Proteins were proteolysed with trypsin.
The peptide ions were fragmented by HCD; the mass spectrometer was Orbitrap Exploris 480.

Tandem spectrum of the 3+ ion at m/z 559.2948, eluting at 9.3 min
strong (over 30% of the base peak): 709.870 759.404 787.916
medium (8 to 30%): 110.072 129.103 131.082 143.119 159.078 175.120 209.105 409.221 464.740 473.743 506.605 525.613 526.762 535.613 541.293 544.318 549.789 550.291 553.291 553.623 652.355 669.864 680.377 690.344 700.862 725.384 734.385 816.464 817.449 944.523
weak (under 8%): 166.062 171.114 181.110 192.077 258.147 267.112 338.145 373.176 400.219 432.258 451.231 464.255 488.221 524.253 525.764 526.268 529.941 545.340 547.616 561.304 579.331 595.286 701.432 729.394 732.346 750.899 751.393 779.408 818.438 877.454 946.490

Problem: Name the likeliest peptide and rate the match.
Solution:
1) AHESGIHQDGVLKER: near certain

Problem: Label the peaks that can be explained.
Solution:
m/z 110.07: imm H
m/z 175.12: y1
m/z 181.11: a2
m/z 209.11: b2
m/z 258.15: int SGI
m/z 338.15: b3
m/z 400.22: y7-NH3(2+)
m/z 432.26: y3
m/z 464.26: y8-NH3(2+)
m/z 488.22: b9(2+)
m/z 535.61: y14(3+)
m/z 541.29: y9(2+)
m/z 545.34: y4
m/z 553.29: prec-H2O(3+)
m/z 553.62: prec-NH3(3+)
m/z 595.29: b6
m/z 669.86: y12(2+)
m/z 701.43: y6
m/z 725.38: y13-H2O(2+)
m/z 732.35: b7
m/z 734.39: y13(2+)
m/z 816.46: y7
m/z 944.52: y8